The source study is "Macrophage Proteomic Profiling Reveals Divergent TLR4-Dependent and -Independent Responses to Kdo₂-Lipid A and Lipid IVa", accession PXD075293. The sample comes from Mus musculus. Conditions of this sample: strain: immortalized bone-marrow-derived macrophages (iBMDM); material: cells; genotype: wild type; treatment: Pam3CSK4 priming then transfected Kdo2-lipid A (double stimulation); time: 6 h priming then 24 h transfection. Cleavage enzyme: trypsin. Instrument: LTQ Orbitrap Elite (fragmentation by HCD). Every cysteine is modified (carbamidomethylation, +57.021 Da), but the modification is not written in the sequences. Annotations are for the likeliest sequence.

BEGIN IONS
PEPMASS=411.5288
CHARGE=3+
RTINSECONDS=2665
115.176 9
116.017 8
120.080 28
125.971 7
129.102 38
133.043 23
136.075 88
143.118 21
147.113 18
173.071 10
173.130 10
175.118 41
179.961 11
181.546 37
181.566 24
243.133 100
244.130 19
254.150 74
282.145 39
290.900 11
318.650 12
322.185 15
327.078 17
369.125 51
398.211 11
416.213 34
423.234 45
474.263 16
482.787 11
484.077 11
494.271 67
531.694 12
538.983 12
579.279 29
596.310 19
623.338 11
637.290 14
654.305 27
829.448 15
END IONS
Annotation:
ion	m/z
imm(F)	120.080
imm(C(cam))	133.043
imm(Y)	136.075
y1	175.118
b2	244.130
y5-H2O++	318.650
y2	322.185
b4	416.213
y3	423.234
y4	494.271
b5	579.279
y5	654.305
Shortlist:
* KDTAYCATFR	0.99
Elemental formula: C53H81N15O17S
Precursor mass error: -0.8 ppm
Matched intensity: 41%
Cleavages seen: 7 of 9
Observed mass: 1231.565 Da
Residues the ladder does not order: K1-D2, T3-A4